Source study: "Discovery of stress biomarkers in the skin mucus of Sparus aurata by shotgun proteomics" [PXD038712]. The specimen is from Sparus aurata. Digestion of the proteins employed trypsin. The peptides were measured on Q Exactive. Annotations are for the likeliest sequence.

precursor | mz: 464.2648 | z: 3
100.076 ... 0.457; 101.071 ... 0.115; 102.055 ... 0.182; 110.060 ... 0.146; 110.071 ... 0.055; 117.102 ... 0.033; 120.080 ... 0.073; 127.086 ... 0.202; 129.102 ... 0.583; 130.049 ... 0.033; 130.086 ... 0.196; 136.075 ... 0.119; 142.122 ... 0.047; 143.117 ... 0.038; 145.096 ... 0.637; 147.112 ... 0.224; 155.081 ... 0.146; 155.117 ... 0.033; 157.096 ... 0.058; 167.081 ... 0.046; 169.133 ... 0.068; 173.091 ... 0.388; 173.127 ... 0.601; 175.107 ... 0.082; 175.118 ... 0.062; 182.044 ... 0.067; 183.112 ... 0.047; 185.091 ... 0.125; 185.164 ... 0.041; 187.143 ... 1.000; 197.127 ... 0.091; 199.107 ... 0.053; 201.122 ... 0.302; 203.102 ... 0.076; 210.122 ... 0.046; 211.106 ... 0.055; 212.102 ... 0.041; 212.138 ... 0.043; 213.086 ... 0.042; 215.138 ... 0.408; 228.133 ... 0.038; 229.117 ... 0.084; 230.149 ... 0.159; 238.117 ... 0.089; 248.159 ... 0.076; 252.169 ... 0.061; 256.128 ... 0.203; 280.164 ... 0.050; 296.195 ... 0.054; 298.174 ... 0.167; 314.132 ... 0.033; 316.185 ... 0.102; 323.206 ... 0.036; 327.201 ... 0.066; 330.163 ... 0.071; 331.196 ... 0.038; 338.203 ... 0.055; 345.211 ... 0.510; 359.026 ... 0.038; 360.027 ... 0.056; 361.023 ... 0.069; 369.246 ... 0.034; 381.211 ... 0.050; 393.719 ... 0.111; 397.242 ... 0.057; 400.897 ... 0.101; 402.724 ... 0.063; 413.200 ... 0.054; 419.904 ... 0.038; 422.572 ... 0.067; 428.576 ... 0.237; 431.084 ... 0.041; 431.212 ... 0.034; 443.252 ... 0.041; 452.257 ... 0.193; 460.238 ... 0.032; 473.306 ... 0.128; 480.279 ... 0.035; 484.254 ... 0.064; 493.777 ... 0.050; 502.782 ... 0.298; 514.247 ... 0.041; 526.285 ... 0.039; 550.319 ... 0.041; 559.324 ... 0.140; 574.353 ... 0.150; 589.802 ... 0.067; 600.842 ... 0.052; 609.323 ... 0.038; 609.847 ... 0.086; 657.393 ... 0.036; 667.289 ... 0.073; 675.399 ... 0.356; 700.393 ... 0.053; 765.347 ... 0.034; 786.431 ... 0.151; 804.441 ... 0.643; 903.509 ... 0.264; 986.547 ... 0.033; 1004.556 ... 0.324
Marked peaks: 147.112 = y(1), 248.159 = y(2), 345.211 = y(3), 473.306 = y(4), 574.353 = y(5), 675.399 = y(6), 338.203 = y(6)^2, 804.441 = y(7), 402.724 = y(7)^2, 903.509 = y(8), 452.257 = y(8)^2, 1004.556 = y(9), 502.782 = y(9)^2, 559.324 = y(10)^2, 609.847 = y(11)^2, 173.091 = b(2), 129.102 = y(1)-H2O, 130.086 = y(1)-NH3, 230.149 = y(2)-H2O, 327.201 = y(3)-H2O, 657.393 = y(6)-H2O, 786.431 = y(7)-H2O, 393.719 = y(7)-H2O^2, 443.252 = y(8)-H2O^2, 986.547 = y(9)-H2O, 493.777 = y(9)-H2O^2, 550.319 = y(10)-H2O^2, 600.842 = y(11)-H2O^2, 155.081 = b(2)-H2O, 256.128 = b(3)-H2O, 145.096 = a(2), 173.127 = int TV-CO, 175.107 = int TT-CO, 183.112 = int TV-H2O, 185.091 = int TT-H2O, 187.143 = int TL-CO, 197.127 = int TL-H2O, 199.107 = int PT, 201.122 = int TV, 203.102 = int TT, 211.106 = int VE-H2O, 215.138 = int TL, 229.117 = int VE, 298.174 = int TTL-H2O, 316.185 = int TTL, 330.163 = int TVE, 331.196 = int TTK, 431.212 = int TVET, 460.238 = int ETTK, 102.055 = immonium E
ID: ATTLTVETTKPTK
Conf.: secure, 99%
Next best: n/a
Molecular formula: C60H107N15O22; Precursor mass error: +0.8 ppm; Share of listed intensity explained: 74%; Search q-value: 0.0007; Protein match: VWFD domain-containing protein (A0A671UB16)